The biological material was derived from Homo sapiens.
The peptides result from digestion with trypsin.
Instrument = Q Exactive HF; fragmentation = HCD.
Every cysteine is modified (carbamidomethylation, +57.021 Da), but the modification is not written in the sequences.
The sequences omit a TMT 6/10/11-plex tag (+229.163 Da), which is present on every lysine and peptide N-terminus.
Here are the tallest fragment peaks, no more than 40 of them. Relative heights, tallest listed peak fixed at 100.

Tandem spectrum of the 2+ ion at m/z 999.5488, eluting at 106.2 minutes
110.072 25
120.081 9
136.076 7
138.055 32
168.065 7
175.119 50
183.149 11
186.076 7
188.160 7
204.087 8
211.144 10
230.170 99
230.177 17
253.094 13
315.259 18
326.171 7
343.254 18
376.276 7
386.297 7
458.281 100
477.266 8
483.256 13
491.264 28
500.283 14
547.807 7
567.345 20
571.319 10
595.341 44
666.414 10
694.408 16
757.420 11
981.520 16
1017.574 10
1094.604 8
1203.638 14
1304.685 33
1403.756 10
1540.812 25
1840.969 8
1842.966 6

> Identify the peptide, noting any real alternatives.
- IDHVTGEIFSVAPLDR, near certain, 99%

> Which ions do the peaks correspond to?
110.072 imm. H | 120.081 imm. F | 175.119 y1 | 183.149 int PL-CO | 211.144 int PL | 230.170 intact tag | 253.094 int DH | 315.259 a1 | 326.171 int PLD | 343.254 b1 | 458.281 b2 | 483.256 y4-NH3 | 500.283 y4 | 547.807 b8++ | 567.345 a3 | 571.319 y5 | 595.341 b3 | 666.414 a4 | 694.408 b4 | 757.420 y7 | 981.520 b7 | 1017.574 y9 | 1094.604 b8 | 1203.638 y11 | 1304.685 y12 | 1403.756 y13 | 1540.812 y14

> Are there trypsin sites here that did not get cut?
There are none.

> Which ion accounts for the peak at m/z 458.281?
Peak at m/z 458.281, assigned b2: the first 2 residues (ID), charge 1+.